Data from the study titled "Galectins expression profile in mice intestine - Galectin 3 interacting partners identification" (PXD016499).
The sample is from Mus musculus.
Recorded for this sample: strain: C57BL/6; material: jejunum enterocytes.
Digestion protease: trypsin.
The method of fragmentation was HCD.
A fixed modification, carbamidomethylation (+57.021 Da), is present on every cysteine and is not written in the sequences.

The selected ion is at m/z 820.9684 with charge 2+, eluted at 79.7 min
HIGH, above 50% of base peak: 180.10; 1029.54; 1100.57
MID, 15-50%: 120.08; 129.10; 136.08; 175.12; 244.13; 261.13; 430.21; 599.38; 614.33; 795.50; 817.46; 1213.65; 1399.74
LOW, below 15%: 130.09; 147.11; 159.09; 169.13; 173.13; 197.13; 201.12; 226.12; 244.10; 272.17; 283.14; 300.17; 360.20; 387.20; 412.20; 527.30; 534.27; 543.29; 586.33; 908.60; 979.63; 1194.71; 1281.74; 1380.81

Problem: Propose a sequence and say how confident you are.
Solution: LM(ox)VSGSAALPVPLLEK (firm)

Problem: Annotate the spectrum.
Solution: 147.11: y1 | 599.38: y5 | 795.50: y7 | 908.60: y8 | 979.63: y9 | 1194.71: y12 | 1281.74: y13 | 1380.81: y14 | 261.13: b2 | 360.20: b3 | 129.10: y1-H2O | 130.09: y1-NH3 | 197.13: b2-CH4SO
Probably co-isolated: DKWLAPDGLIFPDR (2+, m/z 821.93): 175.12: y1 | 244.13: b2 | 387.20: y3 | 430.21: b3 | 534.27: y4 | 543.29: b4 | 614.33: b5 | 817.46: y7 | 1029.54: y9 | 1100.57: y10 | 1213.65: y11 | 1399.74: y12